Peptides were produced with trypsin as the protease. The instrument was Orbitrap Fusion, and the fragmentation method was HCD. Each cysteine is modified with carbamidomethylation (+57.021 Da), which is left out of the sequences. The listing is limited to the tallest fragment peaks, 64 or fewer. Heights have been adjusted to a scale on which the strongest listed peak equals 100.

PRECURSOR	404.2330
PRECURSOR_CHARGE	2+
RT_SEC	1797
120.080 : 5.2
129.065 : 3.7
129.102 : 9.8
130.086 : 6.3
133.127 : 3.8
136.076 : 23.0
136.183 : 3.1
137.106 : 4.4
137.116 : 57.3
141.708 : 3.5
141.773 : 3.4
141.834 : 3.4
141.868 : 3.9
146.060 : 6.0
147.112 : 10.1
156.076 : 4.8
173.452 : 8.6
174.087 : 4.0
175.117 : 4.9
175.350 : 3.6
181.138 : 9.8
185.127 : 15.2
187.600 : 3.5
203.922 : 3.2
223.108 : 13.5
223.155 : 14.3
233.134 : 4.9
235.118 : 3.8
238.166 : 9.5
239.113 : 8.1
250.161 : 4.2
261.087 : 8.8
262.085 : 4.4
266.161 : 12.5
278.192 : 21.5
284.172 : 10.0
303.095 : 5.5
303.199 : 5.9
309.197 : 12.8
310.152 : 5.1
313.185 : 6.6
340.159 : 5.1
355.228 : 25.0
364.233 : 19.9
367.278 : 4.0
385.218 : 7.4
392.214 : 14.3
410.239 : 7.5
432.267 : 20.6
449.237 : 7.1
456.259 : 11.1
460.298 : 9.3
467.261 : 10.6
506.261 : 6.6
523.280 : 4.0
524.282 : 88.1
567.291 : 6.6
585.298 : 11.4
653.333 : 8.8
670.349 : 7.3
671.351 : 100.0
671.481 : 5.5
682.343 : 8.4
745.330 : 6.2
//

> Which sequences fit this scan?
K[Label:13C(6)15N(2)]FGGPGAR[Label:13C(6)15N(4)]
Confidence: almost certain
Alternative assignments: none

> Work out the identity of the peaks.
120.080,imm(F)
185.127,y1
313.185,y3
410.239,y4
467.261,y5
524.282,y6
671.351,y7

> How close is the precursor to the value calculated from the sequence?
Computed m/z 404.2332, giving -0.4 ppm error.

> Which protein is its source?
Small ribosomal subunit protein uS9 (RPS16, P62249), residues 131 to 138.